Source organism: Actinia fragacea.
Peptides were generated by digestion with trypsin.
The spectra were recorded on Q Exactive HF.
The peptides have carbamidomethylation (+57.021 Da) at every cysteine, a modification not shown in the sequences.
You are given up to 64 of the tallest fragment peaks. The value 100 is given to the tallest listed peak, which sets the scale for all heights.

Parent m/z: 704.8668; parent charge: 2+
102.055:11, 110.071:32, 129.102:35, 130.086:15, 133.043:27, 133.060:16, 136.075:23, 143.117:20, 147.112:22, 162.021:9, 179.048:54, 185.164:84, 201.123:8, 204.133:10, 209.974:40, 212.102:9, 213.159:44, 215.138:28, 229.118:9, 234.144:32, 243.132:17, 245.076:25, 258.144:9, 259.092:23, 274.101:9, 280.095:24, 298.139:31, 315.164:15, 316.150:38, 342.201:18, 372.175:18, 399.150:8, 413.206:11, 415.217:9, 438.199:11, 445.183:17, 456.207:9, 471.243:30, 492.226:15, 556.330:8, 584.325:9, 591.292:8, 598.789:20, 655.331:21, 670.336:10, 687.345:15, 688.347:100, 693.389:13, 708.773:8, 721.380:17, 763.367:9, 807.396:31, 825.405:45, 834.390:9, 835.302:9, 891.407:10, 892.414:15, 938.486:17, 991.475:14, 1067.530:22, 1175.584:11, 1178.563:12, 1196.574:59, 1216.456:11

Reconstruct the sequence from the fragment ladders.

Given a precursor m/z of 704.8668 and a charge of 2+, the neutral mass equals 1407.719 Da.

Starting from water plus a proton (19.018), the y series reads from the C-terminus:
y1 147.112: +128.094 = K
y2 234.144: +87.032 = S
y4 492.226: +258.082 = tentatively E + E
y5 591.292: +99.066 = V
y6 688.347: +97.055 = P
y7 825.405: +137.058 = H
y8 938.486: +113.081 = L/I
y9 1067.530: +129.044 = E
y10 1196.574: +129.044 = E
Mass difference, last y ion to MH+: 212.15 = a gap (could be L/I + V, in either order)

b ions read from the N-terminal end; the starting point is a proton (1.007):
b2 213.159: +212.152 = a gap (could be L/I + V, in either order)
b3 342.201: +129.042 = E
b4 471.243: +129.042 = E
b5 584.325: +113.082 = L/I
b6 721.380: +137.055 = H
b(n) 1175.584: +454.204 = a stretch of undetermined residues
From the final b ion to the whole peptide (MH+ minus water): 215.13 = a gap (could be K + S, in either order)

Partial sequence: {212.152}EELHPV{258.082}SK. L = Leu or Ile.

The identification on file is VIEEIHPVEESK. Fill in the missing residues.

Gap 212.152 -> VI (212.152)
Gap 258.082 -> EE (258.085)
Its calculated mass is 1407.725 Da, and the precursor gives 1407.719.

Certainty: 99%
Labelled peaks: 147.112: y1, 234.144: y2, 492.226: y4, 591.292: y5, 688.347: y6, 825.405: y7, 413.206: y7^2, 938.486: y8, 1067.530: y9, 1196.574: y10, 598.789: y10^2, 655.331: y11^2, 213.159: b2, 342.201: b3, 471.243: b4, 584.325: b5, 721.380: b6, 1175.584: b10, 129.102: y1-H2O, 130.086: y1-NH3, 670.336: y6-H2O, 807.396: y7-H2O, 1178.563: y10-H2O, 185.164: a2, 556.330: a5, 693.389: a6, 201.123: internal VE-CO, 215.138: internal IE-CO, 229.118: internal VE, 243.132: internal IE, 259.092: internal EE, 372.175: internal IEE, 102.055: imm(E), 110.071: imm(H)